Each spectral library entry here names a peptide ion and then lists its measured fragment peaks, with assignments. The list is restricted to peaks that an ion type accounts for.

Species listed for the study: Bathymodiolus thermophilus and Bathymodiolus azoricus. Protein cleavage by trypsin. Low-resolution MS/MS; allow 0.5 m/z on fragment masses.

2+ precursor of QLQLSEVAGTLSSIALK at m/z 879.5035
331.2	116	y(3)
353.0	73	b(3)-NH3
466.3	84	b(4)-NH3
531.5	163	y(5)
618.6	291	y(6)
681.4	104	b(6)-H2O
699.5	78	b(6)
731.5	209	y(7)
780.3	94	b(7)-H2O
781.3	166	b(7)-NH3
798.5	205	b(7)
832.6	175	y(8)
851.5	312	b(8)-H2O
869.5	152	b(8)
870.5	999	prec-H2O++
889.6	149	y(9)
926.5	74	b(9)
960.6	554	y(10)
1010.5	77	b(10)-NH3
1027.4	140	b(10)
1059.5	234	y(11)
1188.8	139	y(12)
1227.6	115	b(12)
1275.6	225	y(13)
1388.8	102	y(14)
Posterior probability: 99%

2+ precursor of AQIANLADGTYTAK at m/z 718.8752
313.3	62	b(3)
319.1	91	y(3)
384.1	82	b(4)
481.2	125	b(5)-NH3
482.3	170	y(4)
594.3	269	b(6)-NH3
611.3	374	b(6)
619.4	141	y(12)++
640.4	260	y(6)
665.3	310	b(7)-NH3
682.2	204	b(7)
709.7	772	prec-H2O++
755.4	349	y(7)
808.4	84	y(8)-H2O
826.5	999	y(8)
937.5	63	b(10)-H2O
939.4	191	y(9)
955.4	90	b(10)
1053.4	409	y(10)
1118.4	100	b(11)
1124.5	358	y(11)
1237.5	280	y(12)
Posterior probability: 99%